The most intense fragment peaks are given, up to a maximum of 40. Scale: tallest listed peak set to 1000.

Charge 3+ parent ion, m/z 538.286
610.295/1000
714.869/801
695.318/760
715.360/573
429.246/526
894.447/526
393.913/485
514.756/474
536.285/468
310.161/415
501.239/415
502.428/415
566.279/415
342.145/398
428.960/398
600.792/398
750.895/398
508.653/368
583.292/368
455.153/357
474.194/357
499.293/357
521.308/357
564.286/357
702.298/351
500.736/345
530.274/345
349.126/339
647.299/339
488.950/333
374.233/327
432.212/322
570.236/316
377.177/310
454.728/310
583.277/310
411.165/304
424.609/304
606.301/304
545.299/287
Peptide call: LAPLSHEMVNFINK (90%)
PTMs: none; Cleavages seen: 4 of 13; Stretches of unproven order: L1-A2, P3-S5, H6-N10, I12-K14
Fragment annotation:
ion	m/z
y12 2+	714.869
y9 2+	566.279
y10-H2O 2+	600.792
y4	521.308
y3	374.233

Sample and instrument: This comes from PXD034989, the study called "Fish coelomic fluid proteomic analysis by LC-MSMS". Proteins were subjected to digestion with trypsin. The experiment used timsTOF Pro as its mass spectrometer.